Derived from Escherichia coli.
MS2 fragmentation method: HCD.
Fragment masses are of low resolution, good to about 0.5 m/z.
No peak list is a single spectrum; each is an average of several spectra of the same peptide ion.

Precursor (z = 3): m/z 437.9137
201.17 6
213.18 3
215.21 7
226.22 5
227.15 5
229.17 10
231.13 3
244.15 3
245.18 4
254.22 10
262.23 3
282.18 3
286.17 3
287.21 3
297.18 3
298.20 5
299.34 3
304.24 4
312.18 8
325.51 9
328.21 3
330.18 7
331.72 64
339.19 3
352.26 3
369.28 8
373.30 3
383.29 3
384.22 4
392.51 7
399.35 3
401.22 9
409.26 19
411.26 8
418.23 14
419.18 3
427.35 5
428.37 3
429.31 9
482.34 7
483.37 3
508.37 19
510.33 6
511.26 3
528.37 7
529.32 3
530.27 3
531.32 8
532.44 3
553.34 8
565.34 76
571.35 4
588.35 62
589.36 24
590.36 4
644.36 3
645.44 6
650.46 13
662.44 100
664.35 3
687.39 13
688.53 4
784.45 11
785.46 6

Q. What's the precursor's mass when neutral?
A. Mass (neutral) 1310.719 Da, computed as (m/z − 1.00728) × 3.

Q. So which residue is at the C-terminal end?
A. Arginine (R).

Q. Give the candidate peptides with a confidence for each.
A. {"VVVETPVGLNER": "99%"}

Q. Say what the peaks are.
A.
418.23 y3
531.32 y4
588.35 y5
687.39 y6
784.45 y7
298.20 b3
427.35 b4
528.37 b5
286.17 y2-H2O
287.21 y2-NH3
401.22 y3-NH3
571.35 y5-NH3
409.26 b4-H2O
510.33 b5-H2O
419.18 y3 isotope
511.26 b5-H2O isotope
532.44 y4 isotope
589.36 y5 isotope
688.53 y6 isotope
785.46 y7 isotope

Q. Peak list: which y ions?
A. y3, y4, y5, y6 and y7.

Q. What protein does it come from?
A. Chaperone protein DnaJ (dnaJ, P08622), residues 325 to 336.

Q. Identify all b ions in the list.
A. b3, b4 and b5.

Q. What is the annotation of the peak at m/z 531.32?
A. The identity of the m/z 531.32 peak is y4: the last 4 residues (LNER), charge 1+.